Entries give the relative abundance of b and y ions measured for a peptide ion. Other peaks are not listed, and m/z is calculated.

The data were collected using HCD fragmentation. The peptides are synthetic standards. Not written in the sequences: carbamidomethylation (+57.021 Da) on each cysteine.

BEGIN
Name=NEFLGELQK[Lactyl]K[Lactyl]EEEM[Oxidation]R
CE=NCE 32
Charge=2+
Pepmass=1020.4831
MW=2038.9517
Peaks
391.1612 | 100 <b3>
244.0928 | 71 <b2>
1536.7211 | 32 <y11>
709.2821 | 32 <y5>
909.3982 | 31 <y6>
175.1190 | 29 <y1>
1237.5729 | 28 <y8>
1109.5143 | 25 <y7>
1350.6570 | 24 <y9>
580.2396 | 17 <y4>
504.2453 | 14 <b4>
451.1969 | 12 <y3>
825.4062 | 11 <y12 2+>
322.1544 | 11 <y2>
690.3093 | 11 <b6>
1479.6996 | 7 <y10>
561.2667 | 7 <b5>
1649.8051 | 7 <y12>
931.4520 | 6 <b8>
803.3934 | 5 <b7>
898.9404 | 5 <y13 2+>
1131.5681 | 4 <b9>
740.3534 | 3 <y10 2+>
566.2877 | 2 <b9 2+>
933.4273 | 1 <b14 2+>
1796.8735 | 1 <y13>
1589.7693 | 1 <b12>
963.4617 | 1 <y14 2+>
1331.6842 | 1 <b10>
END

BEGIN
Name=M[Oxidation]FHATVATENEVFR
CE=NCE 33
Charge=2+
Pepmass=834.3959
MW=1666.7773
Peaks
1165.5848 | 100 <y10>
1236.6219 | 99 <y11>
965.4687 | 66 <y8>
1064.5371 | 43 <y9>
432.1700 | 41 <b3>
687.3441 | 26 <y12 2+>
894.4316 | 26 <y7>
1373.6808 | 16 <y12>
793.3839 | 15 <y6>
175.1190 | 14 <y1>
503.2071 | 13 <b4>
664.3413 | 13 <y5>
421.2558 | 8 <y3>
604.2548 | 7 <b5>
322.1874 | 4 <y2>
703.3232 | 4 <b6>
774.3604 | 4 <b7>
760.8782 | 3 <y13 2+>
1247.5361 | 2 <b11>
295.1111 | 2 <b2>
1520.7493 | 2 <y13>
550.2984 | 2 <y4>
1004.4506 | 1 <b9>
1346.6045 | 1 <b12>
1118.4935 | 1 <b10>
END

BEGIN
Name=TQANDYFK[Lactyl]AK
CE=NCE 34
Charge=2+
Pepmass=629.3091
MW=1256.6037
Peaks
1028.5048 | 100 <y8>
230.1135 | 83 <b2>
843.4247 | 54 <y6>
418.2660 | 44 <y3>
957.4677 | 36 <y7>
565.3344 | 35 <y4>
728.3978 | 31 <y5>
147.1128 | 21 <y1>
218.1499 | 18 <y2>
301.1506 | 12 <b3>
530.2205 | 1 <b5>
364.7025 | 1 <y5 2+>
END

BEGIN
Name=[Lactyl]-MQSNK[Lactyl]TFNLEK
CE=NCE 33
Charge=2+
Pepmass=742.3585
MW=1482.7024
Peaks
751.3985 | 100 <y6>
1152.5895 | 88 <y9>
1280.6481 | 69 <y10>
650.3508 | 66 <y5>
1065.5575 | 59 <y8>
503.2824 | 53 <y4>
951.5146 | 50 <y7>
276.1554 | 47 <y2>
147.1128 | 44 <y1>
389.2395 | 32 <y3>
476.2609 | 7 <y7 2+>
640.8277 | 5 <y10 2+>
END

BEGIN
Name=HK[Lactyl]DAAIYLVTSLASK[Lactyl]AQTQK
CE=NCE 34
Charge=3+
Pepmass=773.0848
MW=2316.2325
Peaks
871.4308 | 100 <b7>
708.3675 | 88 <b6>
984.5149 | 71 <b8>
933.5000 | 59 <y8>
862.4629 | 54 <y7>
147.1128 | 30 <y1>
436.2191 | 29 <b7 2+>
595.2834 | 29 <b5>
575.3148 | 28 <y5>
1133.6161 | 26 <y10>
1234.6637 | 26 <y11>
492.7611 | 26 <b8 2+>
542.2953 | 26 <b9 2+>
376.2191 | 20 <y3>
1083.5834 | 19 <b9>
907.4883 | 17 <b16 2+>
1046.5841 | 17 <y9>
504.2776 | 17 <y4>
775.4308 | 12 <y6>
338.1823 | 12 <b2>
298.1454 | 9 <b5 2+>
275.1714 | 8 <y2>
END

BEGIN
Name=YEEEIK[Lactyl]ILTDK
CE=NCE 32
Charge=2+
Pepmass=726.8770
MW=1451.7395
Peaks
293.1132 | 100 <b2>
789.4716 | 67 <y6>
1160.6409 | 61 <y9>
476.2715 | 59 <y4>
363.1874 | 54 <y3>
589.3555 | 43 <y5>
1031.5983 | 36 <y8>
262.1397 | 29 <y2>
902.5557 | 27 <y7>
147.1128 | 24 <y1>
422.1558 | 22 <b3>
551.1984 | 17 <b4>
1289.6835 | 15 <y10>
451.7815 | 12 <y7 2+>
664.2825 | 5 <b5>
977.4826 | 2 <b7>
864.3986 | 2 <b6>
395.2395 | 2 <y6 2+>
489.2449 | 1 <b7 2+>
580.8241 | 1 <y9 2+>
END

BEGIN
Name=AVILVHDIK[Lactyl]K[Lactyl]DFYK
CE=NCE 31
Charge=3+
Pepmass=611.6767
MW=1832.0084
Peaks
171.1128 | 100 <b2>
831.9587 | 72 <y12 2+>
669.3405 | 60 <y9 2+>
147.1128 | 45 <y1>
284.1969 | 40 <b3>
718.8746 | 31 <y10 2+>
775.4167 | 30 <y11 2+>
772.3876 | 28 <y5>
1200.6146 | 25 <y8>
310.1761 | 21 <y2>
572.2715 | 19 <y4>
457.2445 | 18 <y3>
1337.6736 | 17 <y9>
972.5037 | 14 <y6>
1085.5878 | 13 <y7>
1436.7421 | 5 <y10>
317.2078 | 4 <b6 2+>
861.5193 | 1 <b8>
397.2809 | 1 <b4>
496.3493 | 1 <b5>
748.4352 | 1 <b7>
1376.7784 | 1 <b11>
END

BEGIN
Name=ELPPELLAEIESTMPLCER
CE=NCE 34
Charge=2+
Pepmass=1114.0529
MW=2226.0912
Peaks
992.9896 | 100 <y17 2+>
1435.6555 | 86 <y12>
1122.4918 | 57 <y9>
1235.5759 | 51 <y10>
1364.6184 | 47 <y11>
674.3290 | 40 <y5>
437.2395 | 40 <b4>
175.1190 | 36 <y1>
340.1867 | 34 <b3>
243.1339 | 29 <b2>
906.4172 | 28 <y7>
1548.7396 | 26 <y13>
1661.8237 | 20 <y14>
992.5299 | 20 <b9>
679.3661 | 18 <b6>
805.3695 | 16 <y6>
END

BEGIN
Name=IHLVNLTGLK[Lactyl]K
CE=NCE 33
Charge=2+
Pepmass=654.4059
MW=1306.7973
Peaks
251.1503 | 100 <b2>
1057.6616 | 59 <y9>
944.5775 | 45 <y8>
364.2343 | 41 <b3>
597.8639 | 35 <y10 2+>
147.1128 | 31 <y1>
347.2289 | 27 <y2>
845.5091 | 24 <y7>
517.3344 | 14 <y4>
618.3821 | 14 <y5>
731.4662 | 8 <y6>
848.4988 | 8 <b8>
961.5829 | 6 <b9>
577.3456 | 5 <b5>
463.3027 | 3 <b4>
END

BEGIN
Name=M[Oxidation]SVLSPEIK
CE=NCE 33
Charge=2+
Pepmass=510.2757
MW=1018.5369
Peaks
147.1128 | 100 <y1>
573.3243 | 42 <y5>
486.2922 | 15 <y4>
260.1969 | 9 <y2>
872.5088 | 8 <y8>
686.4083 | 7 <y6>
235.0747 | 6 <b2>
389.2395 | 4 <y3>
END

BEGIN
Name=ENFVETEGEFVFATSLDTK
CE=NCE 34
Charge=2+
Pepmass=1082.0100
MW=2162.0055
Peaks
244.0928 | 100 <b2>
391.1612 | 67 <b3>
1257.6361 | 54 <y11>
882.4567 | 36 <y8>
664.3512 | 35 <y6>
147.1128 | 33 <y1>
248.1605 | 26 <y2>
1314.6576 | 26 <y12>
735.3883 | 25 <y7>
563.3035 | 24 <y5>
363.1874 | 19 <y3>
981.5251 | 15 <y9>
END

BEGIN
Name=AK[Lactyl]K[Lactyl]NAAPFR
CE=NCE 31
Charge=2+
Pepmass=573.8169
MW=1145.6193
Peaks
875.4734 | 100 <y7>
675.3573 | 60 <y6>
272.1605 | 52 <b2>
419.2401 | 43 <y3>
175.1190 | 30 <y1>
490.2773 | 29 <y4>
561.3143 | 23 <y5>
472.2766 | 16 <b3>
538.2984 | 15 <y8 2+>
329.1819 | 8 <b5 2+>
438.2403 | 7 <y7 2+>
657.3566 | 6 <b5>
586.3195 | 6 <b4>
322.1874 | 3 <y2>
728.3937 | 1 <b6>
1075.5895 | 1 <y8>
413.2269 | 1 <b7 2+>
END

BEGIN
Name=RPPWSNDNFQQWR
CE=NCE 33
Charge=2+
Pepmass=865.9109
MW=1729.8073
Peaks
878.4268 | 100 <y6>
175.1190 | 83 <y1>
853.3951 | 73 <b7>
787.8604 | 55 <y12 2+>
1574.7135 | 43 <y12>
1477.6608 | 39 <y11>
1242.5651 | 30 <b10>
1370.6237 | 27 <b11>
489.2568 | 25 <y3>
254.1611 | 23 <b2>
764.3839 | 18 <y5>
967.4380 | 15 <b8>
1380.6080 | 14 <y10>
1194.5287 | 13 <y9>
1114.5065 | 13 <b9>
361.1983 | 12 <y2>
1556.7029 | 11 <b12>
1107.4966 | 11 <y8>
557.7569 | 10 <b9 2+>
739.3340 | 8 <y11 2+>
END

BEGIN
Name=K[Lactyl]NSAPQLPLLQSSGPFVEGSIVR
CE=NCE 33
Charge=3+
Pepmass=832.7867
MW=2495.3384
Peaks
1234.6426 | 100 <y12>
1148.6184 | 99 <y22 2+>
175.1190 | 89 <y1>
1003.5571 | 81 <y9>
1060.5786 | 76 <y10>
1147.6106 | 67 <y11>
811.4308 | 65 <b7>
1362.7012 | 54 <y13>
531.3250 | 53 <y5>
315.1663 | 46 <b2>
660.3675 | 40 <y6>
473.2354 | 32 <b4>
759.4359 | 26 <y7>
402.1983 | 24 <b3>
906.5043 | 18 <y8>
1475.7853 | 18 <y14>
454.7455 | 17 <b8 2+>
406.2191 | 16 <b7 2+>
1685.9221 | 14 <y16>
698.3468 | 12 <b6>
1021.5677 | 12 <b9>
274.1874 | 12 <y2>
349.6770 | 9 <b6 2+>
END